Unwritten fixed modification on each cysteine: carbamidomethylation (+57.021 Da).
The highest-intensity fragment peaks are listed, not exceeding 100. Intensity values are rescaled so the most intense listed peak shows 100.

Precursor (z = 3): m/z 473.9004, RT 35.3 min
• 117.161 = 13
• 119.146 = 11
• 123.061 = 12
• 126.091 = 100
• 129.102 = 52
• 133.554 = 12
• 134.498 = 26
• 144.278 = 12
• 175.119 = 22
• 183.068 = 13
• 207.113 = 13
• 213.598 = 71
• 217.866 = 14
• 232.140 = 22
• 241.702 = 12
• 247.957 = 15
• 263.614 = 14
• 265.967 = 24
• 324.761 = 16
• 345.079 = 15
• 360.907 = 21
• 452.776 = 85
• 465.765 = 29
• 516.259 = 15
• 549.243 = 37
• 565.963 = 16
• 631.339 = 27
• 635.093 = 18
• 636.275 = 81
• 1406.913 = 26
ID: KNIEEK[Acetyl]SGMEGR - 90%
Formula: C57H98N18O22S | Calculated mass: 1418.6824 Da | Neutral mass: 1418.679 Da
Fragment matches:
| m/z | ion |
|---|---|
| 175.12 | y1 +R |
| 232.14 | y2 +G |
| 549.24 | y5 +GME |
| 636.28 | y6 +S |
| 126.09 | K(ac)-NH3 immonium |

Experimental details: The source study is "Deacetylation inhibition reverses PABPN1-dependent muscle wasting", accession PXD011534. The sample is from Mus musculus. Sample details: genotype: PABPN1 knockdown (shRNA); extract: acetyl-lysine peptide enrichment. Proteolysis was carried out with trypsin. The peptides were measured on Q Exactive.